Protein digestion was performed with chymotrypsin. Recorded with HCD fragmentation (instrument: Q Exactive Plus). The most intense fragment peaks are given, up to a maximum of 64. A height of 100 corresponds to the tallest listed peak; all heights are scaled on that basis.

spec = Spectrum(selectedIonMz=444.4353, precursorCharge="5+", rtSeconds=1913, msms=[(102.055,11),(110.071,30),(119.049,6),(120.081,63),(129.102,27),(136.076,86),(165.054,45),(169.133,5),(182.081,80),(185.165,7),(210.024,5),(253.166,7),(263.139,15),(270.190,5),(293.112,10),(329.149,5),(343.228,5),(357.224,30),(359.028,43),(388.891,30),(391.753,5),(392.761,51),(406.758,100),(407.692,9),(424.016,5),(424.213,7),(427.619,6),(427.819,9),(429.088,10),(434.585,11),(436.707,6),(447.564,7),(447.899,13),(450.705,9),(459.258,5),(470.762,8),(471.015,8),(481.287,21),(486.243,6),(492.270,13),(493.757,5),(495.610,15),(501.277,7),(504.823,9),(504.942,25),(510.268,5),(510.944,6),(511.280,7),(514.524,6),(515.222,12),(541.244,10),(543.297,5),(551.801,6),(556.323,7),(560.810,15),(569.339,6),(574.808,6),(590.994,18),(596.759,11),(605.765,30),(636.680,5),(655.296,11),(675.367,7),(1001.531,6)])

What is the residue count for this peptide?
It has 19 residues.

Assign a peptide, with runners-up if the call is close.
* LRRTVSVPVEGRPHGEHEY - 0.99

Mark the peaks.
b7++ 406.76; imm Y 136.08; y1 182.08; b6++ 357.22; y10++ 605.77; imm H 110.07; b16+++ 590.99; y10-H2O++ 596.76; imm E 102.06; y11++ 655.30; y2-H2O 293.11; y9++ 541.24; b9++ 504.82; b2-NH3 253.17; b10++ 569.34; b2 270.19; b17+++ 636.68

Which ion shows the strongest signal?
m/z 406.758: b7++, the first 7 residues (LRRTVSV), charge 2+.

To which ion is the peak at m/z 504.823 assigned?
What appears at m/z 504.823 is b9++, namely the first 9 residues (LRRTVSVPV), charge 2+.

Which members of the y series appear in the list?
y1, y9, y10 and y11.

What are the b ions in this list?
b2, b6, b7, b9, b10, b16 and b17.